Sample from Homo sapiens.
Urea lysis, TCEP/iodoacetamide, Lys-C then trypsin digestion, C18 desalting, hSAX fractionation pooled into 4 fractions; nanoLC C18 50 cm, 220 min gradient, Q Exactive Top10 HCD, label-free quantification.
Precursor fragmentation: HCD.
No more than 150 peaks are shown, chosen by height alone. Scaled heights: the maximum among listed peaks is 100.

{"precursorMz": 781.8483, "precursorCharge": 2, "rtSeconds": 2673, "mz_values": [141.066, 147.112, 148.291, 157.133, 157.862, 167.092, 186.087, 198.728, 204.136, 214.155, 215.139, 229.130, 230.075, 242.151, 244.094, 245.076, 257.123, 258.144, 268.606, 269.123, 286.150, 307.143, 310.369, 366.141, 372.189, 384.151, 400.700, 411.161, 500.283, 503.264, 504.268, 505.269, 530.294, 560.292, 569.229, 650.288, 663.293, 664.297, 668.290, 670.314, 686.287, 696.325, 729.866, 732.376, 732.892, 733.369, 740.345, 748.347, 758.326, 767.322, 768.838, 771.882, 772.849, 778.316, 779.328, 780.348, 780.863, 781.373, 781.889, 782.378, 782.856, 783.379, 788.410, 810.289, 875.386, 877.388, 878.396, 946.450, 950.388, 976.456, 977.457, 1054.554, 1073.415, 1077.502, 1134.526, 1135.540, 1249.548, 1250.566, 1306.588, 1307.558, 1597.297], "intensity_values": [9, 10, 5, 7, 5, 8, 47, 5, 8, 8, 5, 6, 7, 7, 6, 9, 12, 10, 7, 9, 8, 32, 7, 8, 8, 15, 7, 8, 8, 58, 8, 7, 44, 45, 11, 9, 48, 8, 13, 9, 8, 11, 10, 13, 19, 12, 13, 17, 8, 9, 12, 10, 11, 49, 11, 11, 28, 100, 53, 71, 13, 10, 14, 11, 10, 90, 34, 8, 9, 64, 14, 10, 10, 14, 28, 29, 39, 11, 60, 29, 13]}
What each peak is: 147.112 y(1); 307.143 y(2); 503.264 y(4); 663.293 y(5); 778.316 y(6); 877.388 y(7); 976.456 y(8); 1077.502 y(9); 1134.526 y(10); 1249.548 y(11); 186.087 b(3); 257.123 b(4); 411.161 b(6)-18; 569.229 b(8)-18; 229.130 a(4); 772.849 precursor-18(2+); 230.075 GDG internal; 244.094 AGD internal; 258.144 GTV internal; 504.268 y(4) M+1; 664.297 y(5) M+1; 878.396 y(7) M+1; 977.457 y(8) M+1
Putative peptide: GGAAGDGTVVDC(cam)PVC(cam)K
Assignment confidence: 99%
Modified residues: carbamidomethylation on C12 and carbamidomethylation on C15
Mass error: -2.8 ppm
Bonds covered: 12 of 15
Residues the ladder does not order: G1-A3, P13-V14